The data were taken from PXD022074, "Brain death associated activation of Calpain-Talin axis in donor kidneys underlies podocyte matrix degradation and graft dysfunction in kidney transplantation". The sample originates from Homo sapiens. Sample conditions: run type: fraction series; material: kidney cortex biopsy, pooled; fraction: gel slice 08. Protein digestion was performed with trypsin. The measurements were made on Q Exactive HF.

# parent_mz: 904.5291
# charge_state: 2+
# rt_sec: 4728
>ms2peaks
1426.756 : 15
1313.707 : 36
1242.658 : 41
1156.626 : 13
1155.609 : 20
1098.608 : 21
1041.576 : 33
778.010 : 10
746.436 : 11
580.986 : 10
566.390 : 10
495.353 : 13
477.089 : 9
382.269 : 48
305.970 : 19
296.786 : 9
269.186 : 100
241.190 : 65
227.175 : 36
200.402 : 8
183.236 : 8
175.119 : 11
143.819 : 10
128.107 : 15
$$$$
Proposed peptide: (ac)-LIILASGGPQALVNIMR (80%)
Fragment annotation: 175.119 (y(1) +R); 1041.576 (y(9)); 1098.608 (y(10) +G); 1242.658 (y(12) +SG); 1313.707 (y(13) +A); 269.186 (b(2) +(ac)-LI); 382.269 (b(3) +I); 495.353 (b(4) +L); 566.390 (b(5) +A); 128.107 (a(1)); 241.190 (a(2)); 227.175 (II internal)